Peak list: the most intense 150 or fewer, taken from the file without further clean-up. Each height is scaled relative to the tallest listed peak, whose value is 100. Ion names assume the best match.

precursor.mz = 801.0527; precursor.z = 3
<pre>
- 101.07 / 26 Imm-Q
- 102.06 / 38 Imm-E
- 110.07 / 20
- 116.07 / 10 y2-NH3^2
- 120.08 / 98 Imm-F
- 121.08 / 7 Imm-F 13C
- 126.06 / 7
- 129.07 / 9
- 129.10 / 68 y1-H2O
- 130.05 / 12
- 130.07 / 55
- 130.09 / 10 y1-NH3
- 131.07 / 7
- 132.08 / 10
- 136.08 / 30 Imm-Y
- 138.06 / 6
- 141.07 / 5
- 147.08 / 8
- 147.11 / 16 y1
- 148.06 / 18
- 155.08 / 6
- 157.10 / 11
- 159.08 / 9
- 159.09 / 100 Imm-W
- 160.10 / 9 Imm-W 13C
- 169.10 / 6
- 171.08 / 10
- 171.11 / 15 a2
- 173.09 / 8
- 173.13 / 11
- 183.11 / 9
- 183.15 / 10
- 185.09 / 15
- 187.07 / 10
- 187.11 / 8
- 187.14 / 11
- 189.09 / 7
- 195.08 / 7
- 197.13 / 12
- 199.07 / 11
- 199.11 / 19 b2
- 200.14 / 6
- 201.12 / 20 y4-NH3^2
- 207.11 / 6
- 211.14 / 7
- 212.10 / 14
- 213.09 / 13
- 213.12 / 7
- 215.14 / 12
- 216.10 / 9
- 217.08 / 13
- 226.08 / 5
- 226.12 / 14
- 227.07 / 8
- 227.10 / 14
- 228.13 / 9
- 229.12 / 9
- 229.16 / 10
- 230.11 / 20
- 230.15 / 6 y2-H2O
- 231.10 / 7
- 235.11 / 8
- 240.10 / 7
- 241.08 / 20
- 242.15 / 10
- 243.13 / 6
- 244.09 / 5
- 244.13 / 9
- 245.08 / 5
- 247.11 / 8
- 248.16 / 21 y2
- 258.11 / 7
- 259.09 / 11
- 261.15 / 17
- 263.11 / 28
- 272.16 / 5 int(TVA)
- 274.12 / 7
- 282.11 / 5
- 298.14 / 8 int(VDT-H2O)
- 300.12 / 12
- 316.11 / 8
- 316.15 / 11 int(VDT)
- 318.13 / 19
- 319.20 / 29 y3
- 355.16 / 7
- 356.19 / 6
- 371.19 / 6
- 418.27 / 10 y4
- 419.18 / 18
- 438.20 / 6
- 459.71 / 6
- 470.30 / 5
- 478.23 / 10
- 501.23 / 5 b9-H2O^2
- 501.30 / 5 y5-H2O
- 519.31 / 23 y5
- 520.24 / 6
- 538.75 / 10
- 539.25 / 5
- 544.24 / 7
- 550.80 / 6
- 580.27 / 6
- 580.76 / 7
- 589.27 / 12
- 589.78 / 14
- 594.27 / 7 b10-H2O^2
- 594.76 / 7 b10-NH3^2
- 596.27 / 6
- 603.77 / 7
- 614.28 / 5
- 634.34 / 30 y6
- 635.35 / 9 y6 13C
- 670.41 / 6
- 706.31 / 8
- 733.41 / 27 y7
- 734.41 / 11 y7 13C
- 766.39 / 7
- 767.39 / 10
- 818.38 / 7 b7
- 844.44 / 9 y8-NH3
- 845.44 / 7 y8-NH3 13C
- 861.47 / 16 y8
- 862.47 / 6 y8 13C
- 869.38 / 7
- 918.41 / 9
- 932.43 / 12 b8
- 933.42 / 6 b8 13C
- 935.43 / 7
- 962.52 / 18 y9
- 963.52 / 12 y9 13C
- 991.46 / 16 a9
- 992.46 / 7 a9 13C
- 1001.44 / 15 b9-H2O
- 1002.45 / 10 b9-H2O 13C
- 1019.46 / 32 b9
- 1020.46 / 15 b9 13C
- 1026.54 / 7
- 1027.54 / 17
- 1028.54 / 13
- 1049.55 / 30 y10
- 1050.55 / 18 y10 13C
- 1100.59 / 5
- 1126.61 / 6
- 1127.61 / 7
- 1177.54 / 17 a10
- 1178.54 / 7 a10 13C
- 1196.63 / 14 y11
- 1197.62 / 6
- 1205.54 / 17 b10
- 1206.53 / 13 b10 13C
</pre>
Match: TPNYRGENSWFSTQVDTVATK
Assignment confidence: 99%
Other possibilities: none
Modifications: none
Molecular formula: C105H157N29O36
Error: +0.7 ppm
Intensity explained: 51%
Bond coverage: 15 of 20
Protein match: Amino acid transporter heavy chain SLC3A2 (SLC3A2, P08195)
Location: 309-329
Observed mass: 2400.136 Da
Order taken from the database: T1-P2, N3-E7

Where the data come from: Sample: Homo sapiens. Conditions of this sample: strain: EBV-transformed B-lymphoblastoid cell line; material: cells; medium: RPMI with 10% fetal calf serum; extract: HLA-DQ bound peptides, anti-DQ affinity purification and acid elution; method: nano-LC C18, Q Exactive data-dependent acquisition, positive mode. These are HCD spectra.